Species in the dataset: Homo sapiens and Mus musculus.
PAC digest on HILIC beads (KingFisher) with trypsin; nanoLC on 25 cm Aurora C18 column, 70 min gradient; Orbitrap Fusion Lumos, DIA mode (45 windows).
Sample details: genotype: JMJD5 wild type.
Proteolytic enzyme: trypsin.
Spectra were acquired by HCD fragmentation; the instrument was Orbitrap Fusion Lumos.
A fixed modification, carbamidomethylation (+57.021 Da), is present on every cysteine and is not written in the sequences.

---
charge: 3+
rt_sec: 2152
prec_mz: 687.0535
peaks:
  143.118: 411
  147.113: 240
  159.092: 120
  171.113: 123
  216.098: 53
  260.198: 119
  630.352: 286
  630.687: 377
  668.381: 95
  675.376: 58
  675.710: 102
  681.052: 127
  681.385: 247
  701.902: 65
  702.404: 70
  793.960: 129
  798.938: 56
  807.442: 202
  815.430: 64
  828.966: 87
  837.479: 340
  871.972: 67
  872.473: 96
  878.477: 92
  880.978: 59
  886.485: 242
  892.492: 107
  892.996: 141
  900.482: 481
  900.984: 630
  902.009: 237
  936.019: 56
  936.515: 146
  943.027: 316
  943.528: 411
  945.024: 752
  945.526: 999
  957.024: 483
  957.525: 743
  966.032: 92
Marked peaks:
- a2, 143.118
- y1, 147.113
- imm. W, 159.092
- b2, 171.113
- int. SQ, 216.098
- y2, 260.198
- y16^3+, 630.352
- y16^3+ iso1, 630.687
- parent-18^3+, 681.052
- parent-17^3+, 681.385
- y11^2+, 701.902
- y11^2+ iso1, 702.404
- y13^2+, 793.960
- b15^2+, 807.442
- y14-17^2+, 828.966
- y14^2+, 837.479
- y15-17^2+, 892.996
- b16^2+, 900.482
- b16^2+ iso1, 900.984
- y16-18^2+, 936.019
- y16-17^2+, 936.515
- y16^2+, 945.024
- y16^2+ iso1, 945.526
- b17^2+, 957.024
- b17^2+ iso1, 957.525
Leading candidate: GLSQSALPYRRSVPTWLK
Estimated probability: 0.90
Mods: none; Chemical formula: C94H151N27O25; Precursor mass error: +0.6 ppm; Explained intensity: 78%; Observed mass: 2058.139 Da; Order not fixed by the main ion series: G1-L2, S3-Q4, A6-L7, P8-T15